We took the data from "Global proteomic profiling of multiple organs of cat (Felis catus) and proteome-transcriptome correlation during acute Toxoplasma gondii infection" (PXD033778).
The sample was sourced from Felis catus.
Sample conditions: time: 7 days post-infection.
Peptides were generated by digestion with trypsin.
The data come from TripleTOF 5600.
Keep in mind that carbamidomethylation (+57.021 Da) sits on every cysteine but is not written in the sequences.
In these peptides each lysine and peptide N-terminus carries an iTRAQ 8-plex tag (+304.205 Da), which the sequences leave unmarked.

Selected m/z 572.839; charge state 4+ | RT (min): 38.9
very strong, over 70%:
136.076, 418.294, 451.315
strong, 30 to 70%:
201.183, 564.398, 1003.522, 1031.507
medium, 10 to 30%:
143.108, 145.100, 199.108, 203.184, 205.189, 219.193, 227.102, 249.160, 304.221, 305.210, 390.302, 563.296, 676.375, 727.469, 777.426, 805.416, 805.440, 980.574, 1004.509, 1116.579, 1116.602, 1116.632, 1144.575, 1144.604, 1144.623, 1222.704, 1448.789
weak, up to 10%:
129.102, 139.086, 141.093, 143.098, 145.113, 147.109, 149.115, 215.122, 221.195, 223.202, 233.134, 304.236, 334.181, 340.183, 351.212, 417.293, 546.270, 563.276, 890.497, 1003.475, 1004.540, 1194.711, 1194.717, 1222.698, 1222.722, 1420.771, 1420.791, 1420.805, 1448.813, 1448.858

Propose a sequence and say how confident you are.
LPPRPDLEPELYLK
Match confidence: near certain

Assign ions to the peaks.
451.315 → y1
564.398 → y2
727.469 → y3
418.294 → b1
980.574 → b6
1222.704 → b8
1448.813 → b10
390.302 → a1
1194.711 → a8
1420.805 → a10
340.183 → int. LEP
351.212 → int. PPR
676.375 → int. PPRPDL
136.076 → immonium Y
305.210 → tag ion

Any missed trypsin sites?
No, none.

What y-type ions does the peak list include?
y1, y2 and y3.